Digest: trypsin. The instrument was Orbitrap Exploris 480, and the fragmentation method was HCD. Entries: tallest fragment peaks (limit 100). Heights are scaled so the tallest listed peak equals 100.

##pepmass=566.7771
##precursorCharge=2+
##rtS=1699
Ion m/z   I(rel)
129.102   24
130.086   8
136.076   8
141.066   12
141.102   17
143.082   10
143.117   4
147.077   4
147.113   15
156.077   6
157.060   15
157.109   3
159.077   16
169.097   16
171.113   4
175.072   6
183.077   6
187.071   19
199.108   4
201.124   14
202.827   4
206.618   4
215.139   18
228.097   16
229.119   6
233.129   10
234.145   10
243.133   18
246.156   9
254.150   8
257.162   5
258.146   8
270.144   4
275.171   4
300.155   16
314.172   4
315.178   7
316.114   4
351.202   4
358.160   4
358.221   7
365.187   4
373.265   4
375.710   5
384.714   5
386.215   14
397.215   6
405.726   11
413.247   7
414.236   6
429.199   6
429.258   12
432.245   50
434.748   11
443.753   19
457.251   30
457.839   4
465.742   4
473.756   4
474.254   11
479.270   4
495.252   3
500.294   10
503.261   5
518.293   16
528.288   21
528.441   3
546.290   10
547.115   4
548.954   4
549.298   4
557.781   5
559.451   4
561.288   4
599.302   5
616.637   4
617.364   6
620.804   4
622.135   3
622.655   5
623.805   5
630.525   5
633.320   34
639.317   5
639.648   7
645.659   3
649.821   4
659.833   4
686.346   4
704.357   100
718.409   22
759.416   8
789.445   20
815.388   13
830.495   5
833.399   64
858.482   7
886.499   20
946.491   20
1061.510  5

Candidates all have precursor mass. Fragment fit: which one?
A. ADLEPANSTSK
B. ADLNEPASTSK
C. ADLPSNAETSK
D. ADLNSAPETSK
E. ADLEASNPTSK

E
Per candidate, the matched b and y ions number 9 for A, 7 for B, 8 for C, 8 for D and 12 for E.

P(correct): 99%
Peak labels: 129.102 [y1-H2O]; 130.086 [y1-NH3]; 147.113 [y1]; 159.077 [a2]; 187.071 [b2]; 234.145 [y2]; 300.155 [b3]; 314.172 [int(LEA)]; 358.160 [int(DLE)]; 414.236 [y4-H2O]; 429.199 [b4]; 432.245 [y4]; 546.290 [y5]; 633.320 [y6]; 686.346 [y7-H2O]; 704.357 [y7]; 815.388 [y8-H2O]; 833.399 [y8]; 946.491 [y9]; 1061.510 [y10]